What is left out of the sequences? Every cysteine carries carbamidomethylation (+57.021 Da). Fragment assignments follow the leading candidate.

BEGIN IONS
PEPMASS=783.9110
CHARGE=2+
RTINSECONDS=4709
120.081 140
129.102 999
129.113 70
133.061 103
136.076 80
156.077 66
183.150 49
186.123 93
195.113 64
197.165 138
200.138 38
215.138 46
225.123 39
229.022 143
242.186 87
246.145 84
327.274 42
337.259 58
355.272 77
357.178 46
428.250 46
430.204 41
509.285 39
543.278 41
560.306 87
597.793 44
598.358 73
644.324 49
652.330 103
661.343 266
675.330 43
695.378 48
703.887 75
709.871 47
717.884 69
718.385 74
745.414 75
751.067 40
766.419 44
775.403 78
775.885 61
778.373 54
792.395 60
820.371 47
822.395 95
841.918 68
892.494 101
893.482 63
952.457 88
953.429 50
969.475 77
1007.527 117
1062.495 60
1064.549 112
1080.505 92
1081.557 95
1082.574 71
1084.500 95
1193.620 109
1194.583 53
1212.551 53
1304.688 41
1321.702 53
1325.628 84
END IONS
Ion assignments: 120.081 [F immonium] | 133.061 [y1] | 186.123 [internal GK] | 242.186 [b2] | 246.145 [y2] | 327.274 [a3] | 337.259 [b3-18] | 355.272 [b3] | 357.178 [y3-18] | 428.250 [internal GKEL] | 543.278 [y5-17] | 560.306 [y5] | 598.358 [b5] | 652.330 [b11-18(2+)] | 661.343 [b11(2+)] | 675.330 [y6] | 717.884 [b12(2+)] | 718.385 [b12(2+) 13C] | 745.414 [b6] | 775.403 [parent-17(2+)] | 822.395 [y7] | 892.494 [b7] | 952.457 [y8-17] | 969.475 [y8] | 1007.527 [b8] | 1064.549 [b9] | 1084.500 [y9] | 1212.551 [y10] | 1321.702 [b11] | 1325.628 [y11]
Sequence: KLLQDFFN(+0.98)GKELN, probability 99%
Modified residues: deamidation on N8
Formula: C72H111N17O22
Mass error: -1.0 ppm
Observed mass: 1565.807 Da

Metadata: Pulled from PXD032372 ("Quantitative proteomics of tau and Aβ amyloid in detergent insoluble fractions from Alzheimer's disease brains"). The sample derives from Homo sapiens. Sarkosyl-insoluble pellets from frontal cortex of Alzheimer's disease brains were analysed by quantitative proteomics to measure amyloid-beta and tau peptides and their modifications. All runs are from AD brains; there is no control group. Sample conditions: material: frontal cortex; clinical group: Alzheimer's disease. Protein digestion was performed with Lys-N. Instrument: Orbitrap Eclipse; fragmentation: HCD.